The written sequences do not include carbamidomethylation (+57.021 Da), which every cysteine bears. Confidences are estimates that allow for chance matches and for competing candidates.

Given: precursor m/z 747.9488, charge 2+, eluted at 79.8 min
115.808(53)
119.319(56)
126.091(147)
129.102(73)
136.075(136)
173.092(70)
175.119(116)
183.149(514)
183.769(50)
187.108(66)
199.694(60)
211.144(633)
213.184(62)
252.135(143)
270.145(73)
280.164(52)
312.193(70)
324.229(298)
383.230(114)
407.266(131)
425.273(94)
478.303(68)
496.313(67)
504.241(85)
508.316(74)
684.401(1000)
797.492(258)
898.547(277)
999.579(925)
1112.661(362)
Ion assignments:
  173.092 b(2)
  175.119 y(1)
  183.149 internal PL-CO
  211.144 internal PL
  252.135 b(3)-H2O
  270.145 b(3)
  312.193 internal TPL
  324.229 internal PLL
  383.230 b(4)
  425.273 internal TPLL
  478.303 b(5)-H2O
  496.313 b(5)
  684.401 y(5)
  797.492 y(6)
  898.547 y(7)
  999.579 y(8)
  1112.661 y(9)
Candidate: ATPLLTTLPEK[Propionyl]VR - highly likely
Modified residues: propionylation on K11
Elemental formula: C68H119N17O20
Error: +0.9 ppm
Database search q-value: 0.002
Specificity: one end was not made by the enzyme
Order not shown by the fragments: A1-T2, P9-V12

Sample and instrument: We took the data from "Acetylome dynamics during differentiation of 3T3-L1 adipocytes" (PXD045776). This one is from Mus musculus. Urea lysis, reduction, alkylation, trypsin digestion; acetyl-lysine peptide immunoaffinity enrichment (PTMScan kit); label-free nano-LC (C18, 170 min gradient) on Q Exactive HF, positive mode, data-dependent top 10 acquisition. Conditions of this sample: strain: 3T3-L1; material: differentiating adipocyte cells; extract: acetyl-lysine peptide immunoaffinity enrichment. The protease used was trypsin. Spectra from Q Exactive HF.